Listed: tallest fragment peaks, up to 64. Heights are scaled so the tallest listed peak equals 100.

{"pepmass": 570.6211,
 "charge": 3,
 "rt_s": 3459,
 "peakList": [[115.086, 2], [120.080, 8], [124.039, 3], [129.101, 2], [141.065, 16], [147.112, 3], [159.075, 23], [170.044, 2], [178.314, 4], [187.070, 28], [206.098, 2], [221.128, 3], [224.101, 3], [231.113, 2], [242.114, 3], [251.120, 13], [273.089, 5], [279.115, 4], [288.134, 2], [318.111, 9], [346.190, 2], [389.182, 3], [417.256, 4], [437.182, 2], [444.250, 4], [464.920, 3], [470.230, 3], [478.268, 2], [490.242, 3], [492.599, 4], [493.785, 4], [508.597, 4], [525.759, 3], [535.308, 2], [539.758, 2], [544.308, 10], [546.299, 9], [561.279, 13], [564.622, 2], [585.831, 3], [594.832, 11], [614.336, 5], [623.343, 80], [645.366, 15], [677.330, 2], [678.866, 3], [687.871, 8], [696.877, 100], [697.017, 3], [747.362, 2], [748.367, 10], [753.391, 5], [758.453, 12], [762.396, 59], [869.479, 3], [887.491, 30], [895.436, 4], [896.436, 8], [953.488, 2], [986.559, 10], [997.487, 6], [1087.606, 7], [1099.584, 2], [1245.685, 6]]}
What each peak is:
immonium F: 120.080
y1-H2O: 129.101
y1: 147.112
a2: 159.075
b2: 187.070
internal MF-CO: 251.120
internal MF: 279.115
b3: 318.111
y3: 417.256
internal MFGT: 437.182
y7++: 444.250
y12+++: 464.920
y8++: 493.785
y13+++: 508.597
y9-H2O++: 535.308
y9++: 544.308
y4: 546.299
prec-H2O+++: 564.622
y10-H2O++: 585.831
y10++: 594.832
y11-H2O++: 614.336
y11++: 623.343
y5: 645.366
y12-H2O++: 687.871
y12++: 696.877
y13-H2O++: 753.391
y6: 758.453
y13++: 762.396
y7-H2O: 869.479
y7: 887.491
y8: 986.559
y9: 1087.606
y11: 1245.685
ID: GEMFGTTVEIVENRK (prob. 99%)
PTMs: none; Chemical formula: C73H120N20O25S; Theoretical neutral mass: 1708.8454 Da; Mass error: -2.3 ppm; Explained intensity: 80%; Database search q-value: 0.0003; Measured neutral mass: 1708.841 Da

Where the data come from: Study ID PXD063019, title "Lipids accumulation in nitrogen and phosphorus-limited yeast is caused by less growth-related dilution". Species listed for the study: Yarrowia lipolytica and Rhodotorula toruloides. Sample details: strain: IFO0880; material: cells; method: label-free data-dependent acquisition, Orbitrap Fusion Lumos. Cleaved with trypsin. How were the ions fragmented? By HCD.